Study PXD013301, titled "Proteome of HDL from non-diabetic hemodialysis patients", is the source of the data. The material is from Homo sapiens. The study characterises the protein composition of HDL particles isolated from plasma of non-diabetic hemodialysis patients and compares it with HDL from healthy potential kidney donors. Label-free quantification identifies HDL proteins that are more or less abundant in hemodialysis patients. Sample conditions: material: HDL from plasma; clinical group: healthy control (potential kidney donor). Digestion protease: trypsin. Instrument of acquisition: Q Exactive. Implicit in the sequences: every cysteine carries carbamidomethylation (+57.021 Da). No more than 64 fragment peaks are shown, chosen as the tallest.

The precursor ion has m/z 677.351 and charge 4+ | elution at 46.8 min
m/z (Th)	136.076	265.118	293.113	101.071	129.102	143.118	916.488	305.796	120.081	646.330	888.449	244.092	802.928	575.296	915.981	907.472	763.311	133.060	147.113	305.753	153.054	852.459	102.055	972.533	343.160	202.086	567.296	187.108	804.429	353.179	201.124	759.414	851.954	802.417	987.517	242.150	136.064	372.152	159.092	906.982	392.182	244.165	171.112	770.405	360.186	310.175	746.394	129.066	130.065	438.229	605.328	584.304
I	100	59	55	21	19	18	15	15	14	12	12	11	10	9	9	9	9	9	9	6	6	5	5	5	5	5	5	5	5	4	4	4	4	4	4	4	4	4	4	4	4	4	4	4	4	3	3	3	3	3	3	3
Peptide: YEVDQQIQVLM(ox)DKLVELAHQYK - almost certain
PTMs: oxidation on M11 | Monoisotopic mass: 2705.3735 Da | Bond coverage: 14 of 21 | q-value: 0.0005 | Observed mass: 2705.375 Da
Annotation:
101.071 Q immonium
102.055 E immonium
129.102 y1-18
136.076 Y immonium
147.113 y1
242.150 int. QI
244.092 int. DQ
265.118 a2
293.113 b2
310.175 y2
343.160 int. VDQ
372.152 int. DQQ
392.182 b3
438.229 y3
575.296 y4
646.330 y5
759.414 y6
763.311 b6
802.417 y13^2+
851.954 y14^2+
852.459 y14^2+ isotope
888.449 y7
906.982 y15-18^2+
907.472 y15-17^2+
915.981 y15^2+
916.488 y15^2+ isotope
972.533 y16^2+
987.517 y8